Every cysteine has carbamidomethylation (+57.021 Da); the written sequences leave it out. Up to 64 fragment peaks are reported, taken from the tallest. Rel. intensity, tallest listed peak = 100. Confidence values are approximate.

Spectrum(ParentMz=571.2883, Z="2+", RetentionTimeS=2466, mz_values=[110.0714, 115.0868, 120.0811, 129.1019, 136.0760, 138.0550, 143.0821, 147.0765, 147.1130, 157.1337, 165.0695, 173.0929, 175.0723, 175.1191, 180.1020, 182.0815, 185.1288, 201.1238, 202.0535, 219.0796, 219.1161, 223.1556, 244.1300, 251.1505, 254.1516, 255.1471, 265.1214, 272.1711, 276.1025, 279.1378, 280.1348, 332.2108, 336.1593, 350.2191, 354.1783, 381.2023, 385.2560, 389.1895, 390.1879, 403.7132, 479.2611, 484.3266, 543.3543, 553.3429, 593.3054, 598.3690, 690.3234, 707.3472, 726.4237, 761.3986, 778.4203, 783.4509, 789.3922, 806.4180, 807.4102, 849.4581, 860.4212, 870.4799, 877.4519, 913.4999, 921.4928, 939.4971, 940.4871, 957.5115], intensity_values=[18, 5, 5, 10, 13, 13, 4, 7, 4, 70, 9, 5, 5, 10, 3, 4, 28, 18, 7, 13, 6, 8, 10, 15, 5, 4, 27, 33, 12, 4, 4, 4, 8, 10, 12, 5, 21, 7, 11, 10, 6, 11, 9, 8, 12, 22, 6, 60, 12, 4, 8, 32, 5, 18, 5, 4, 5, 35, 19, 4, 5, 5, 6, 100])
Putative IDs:
#1 HLVENNVAM(+15.99)V [0.99]
Mods: oxidation on M9; Chemical formula: C48H80N14O16S; Monoisotopic mass: 1140.5597 Da; Share of listed intensity explained: 31%; Cleavages seen: 7 of 9; Protein: Vitellogenin 2 (vtg2, Q1MTC4); Position in protein: 316-325; Organism: Danio rerio; Neutral mass: 1140.562 Da; Specificity: one end was not made by the enzyme; Order not fixed by the main ion series: H1-L2, M9-V10
Peaks accounted for:
ion	m/z
immonium H	110.07
y2-64	201.12
a2	223.16
b2	251.15
y2	265.12
b3-18	332.21
y3	336.16
b3	350.22
b6^2+	354.18
b7^2+	403.71
b4	479.26
b5	593.31
b6-17	690.32
b6	707.35
a7	778.42
b7-17	789.39
b7	806.42
a8	849.46
b8-17	860.42
b8	877.45

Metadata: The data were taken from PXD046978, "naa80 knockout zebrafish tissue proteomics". Organism: Danio rerio. The sample: material: gut; genotype: wild type. Digestion enzyme: trypsin. Recorded with HCD fragmentation (instrument: Orbitrap Exploris 480).